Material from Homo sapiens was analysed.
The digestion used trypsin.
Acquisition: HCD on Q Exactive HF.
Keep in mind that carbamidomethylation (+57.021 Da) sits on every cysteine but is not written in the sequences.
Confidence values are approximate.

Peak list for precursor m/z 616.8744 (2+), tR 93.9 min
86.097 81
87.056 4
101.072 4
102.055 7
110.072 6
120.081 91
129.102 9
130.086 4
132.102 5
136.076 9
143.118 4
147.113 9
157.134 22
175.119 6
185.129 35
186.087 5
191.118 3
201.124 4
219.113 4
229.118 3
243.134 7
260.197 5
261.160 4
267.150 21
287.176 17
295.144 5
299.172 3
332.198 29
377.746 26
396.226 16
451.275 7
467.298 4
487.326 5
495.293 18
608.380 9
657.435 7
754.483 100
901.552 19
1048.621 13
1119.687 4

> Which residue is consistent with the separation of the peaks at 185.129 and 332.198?
The gap comes to 147.069. The residue that fits is phenylalanine (F), residue mass 147.068.

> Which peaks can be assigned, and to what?
y(1) +K 147.113
y(2) +L 260.197
y(4) +QV 487.326
y(6) +GL 657.435
y(7) +P 754.483
y(7)++ 377.746
y(8) +F 901.552
y(8)++ 451.275
y(9) +F 1048.621
b(2) +LA 185.129
b(3) +F 332.198
y(1)-H2O 129.102
y(1)-NH3 130.086
a(2) 157.134
int AF-CO 191.118
int AF 219.113
int FF-CO 267.150
int FF 295.144
int GLQ 299.172
int PGLQ 396.226
int PGLQV 495.293
int PGLQVL 608.380
Imm-L/I 86.097
Imm-Q 101.072
Imm-F 120.081

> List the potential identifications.
LAFFPGLQVLK
Reliability: 99%

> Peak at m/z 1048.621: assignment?
The peak at m/z 1048.621 comes from y(9), that is, the last 9 residues (FFPGLQVLK), charge 1+.